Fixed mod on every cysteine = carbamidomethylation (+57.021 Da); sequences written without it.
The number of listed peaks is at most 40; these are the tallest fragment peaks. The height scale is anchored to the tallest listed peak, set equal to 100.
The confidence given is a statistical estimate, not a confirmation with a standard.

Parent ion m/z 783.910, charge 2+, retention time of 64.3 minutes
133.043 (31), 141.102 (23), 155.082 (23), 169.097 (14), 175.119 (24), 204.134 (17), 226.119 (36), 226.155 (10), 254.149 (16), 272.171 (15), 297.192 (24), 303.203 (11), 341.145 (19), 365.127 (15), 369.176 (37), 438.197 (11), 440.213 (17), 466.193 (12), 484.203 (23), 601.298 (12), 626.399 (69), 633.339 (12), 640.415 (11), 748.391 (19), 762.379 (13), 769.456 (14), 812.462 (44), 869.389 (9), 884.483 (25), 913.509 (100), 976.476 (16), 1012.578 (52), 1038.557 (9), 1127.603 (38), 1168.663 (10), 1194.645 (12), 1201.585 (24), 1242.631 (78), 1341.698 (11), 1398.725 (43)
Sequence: APGVDDVTGEPLIQR (prob. 99%)
Modifications: none | Intensity explained: 67% | Cleavages seen: 10 of 14 | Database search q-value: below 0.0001 | Protein match: adenylate kinase (KK1_011537, A0A151TE34) | Protein positions: 175-189 | Protein's organism: Cajanus cajan | Precursor neutral mass: 1565.805 Da
Labelled peaks: 141.102 -> a2, 155.082 -> internal PG, 169.097 -> b2, 175.119 -> y1, 226.119 -> b3, 254.149 -> internal PGV, 369.176 -> internal PGVD, 440.213 -> b5, 484.203 -> internal PGVDD, 626.399 -> y5, 748.391 -> y14++, 812.462 -> y7, 913.509 -> y8, 1012.578 -> y9, 1127.603 -> y10, 1242.631 -> y11, 1341.698 -> y12, 1398.725 -> y13

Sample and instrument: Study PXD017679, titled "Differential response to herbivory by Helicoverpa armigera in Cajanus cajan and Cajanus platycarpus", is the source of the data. Sample origin: Cajanus cajan. Peptides were produced with trypsin as the protease. Data acquired on Q Exactive HF.